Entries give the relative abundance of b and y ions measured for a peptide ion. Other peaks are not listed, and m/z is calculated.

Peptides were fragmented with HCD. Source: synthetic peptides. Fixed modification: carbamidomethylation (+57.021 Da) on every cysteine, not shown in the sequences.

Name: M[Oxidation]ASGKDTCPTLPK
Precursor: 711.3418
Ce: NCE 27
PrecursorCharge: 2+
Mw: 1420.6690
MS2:
147.1128 / 60 (y1)
219.0798 / 160 (b2)
244.1656 / 1000 (y2)
306.1118 / 30 (b3)
357.2496 / 60 (y3)
482.6968 / 20 (b9^2)
491.2282 / 30 (b5)
533.2206 / 90 (b10^2)
555.3501 / 100 (y5)
602.3055 / 140 (y11^2)
606.2552 / 50 (b6)
637.8241 / 50 (y12^2)
707.3029 / 30 (b7)
715.3807 / 50 (y6)
816.4284 / 90 (y7)
867.3335 / 90 (b8)
931.4553 / 160 (y8)
1059.5503 / 40 (y9)
1065.4340 / 60 (b10)
1116.5718 / 110 (y10)
1178.5181 / 370 (b11)
1203.6038 / 110 (y11)
//

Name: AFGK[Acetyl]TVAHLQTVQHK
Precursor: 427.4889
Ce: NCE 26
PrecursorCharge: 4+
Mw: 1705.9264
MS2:
147.1128 / 40 (y1)
219.1128 / 120 (b2)
284.1717 / 80 (y2)
412.2303 / 60 (y3)
421.2386 / 10 (y11^3)
446.2398 / 10 (b4)
477.9404 / 90 (y12^3)
495.7776 / 170 (y8^2)
496.9476 / 150 (y13^3)
511.2987 / 40 (y4)
531.2961 / 280 (y9^2)
545.9704 / 150 (y14^3)
548.3009 / 10 (b10^2)
580.8304 / 200 (y10^2)
612.3464 / 80 (y5)
631.3542 / 1000 (y11^2)
716.4070 / 50 (y12^2)
740.4050 / 80 (y6)
744.9177 / 120 (y13^2)
853.4890 / 90 (y7)
990.5479 / 20 (y8)
1061.5851 / 20 (y9)
//

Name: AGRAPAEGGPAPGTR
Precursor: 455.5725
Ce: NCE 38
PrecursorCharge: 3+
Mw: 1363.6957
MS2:
175.1190 / 90 (y1)
215.6241 / 160 (y4^2)
227.1321 / 50 (b5^2)
262.6506 / 30 (b6^2)
276.1666 / 20 (y2)
285.1670 / 90 (b3)
299.6690 / 50 (y6^2)
327.1719 / 30 (b7^2)
333.1881 / 100 (y3)
355.6826 / 30 (b8^2)
356.2041 / 80 (b4)
384.1934 / 20 (b9^2)
430.2408 / 1000 (y4)
453.2568 / 30 (b5)
501.2780 / 190 (y5)
524.2939 / 160 (b6)
598.3307 / 230 (y6)
653.3365 / 90 (b7)
655.3522 / 50 (y7)
710.3580 / 40 (b8)
712.3737 / 110 (y8)
767.3795 / 250 (b9)
//

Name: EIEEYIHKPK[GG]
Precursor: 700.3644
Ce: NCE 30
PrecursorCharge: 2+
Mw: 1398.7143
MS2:
243.1339 / 160 (b2)
261.1557 / 90 (y1)
358.2085 / 1000 (y2)
368.7269 / 20 (y5^2)
372.1765 / 100 (b3)
450.2585 / 60 (y6^2)
486.3035 / 400 (y3)
501.2191 / 120 (b4)
514.7798 / 80 (y7^2)
570.2902 / 140 (b9^2)
579.3011 / 250 (y8^2)
623.3624 / 450 (y4)
635.8431 / 80 (y9^2)
664.2825 / 110 (b5)
736.4464 / 230 (y5)
777.3665 / 40 (b6)
899.5098 / 200 (y6)
914.4254 / 50 (b7)
1028.5524 / 150 (y7)
1042.5204 / 140 (b8)
1139.5731 / 60 (b9)
1157.5950 / 230 (y8)
//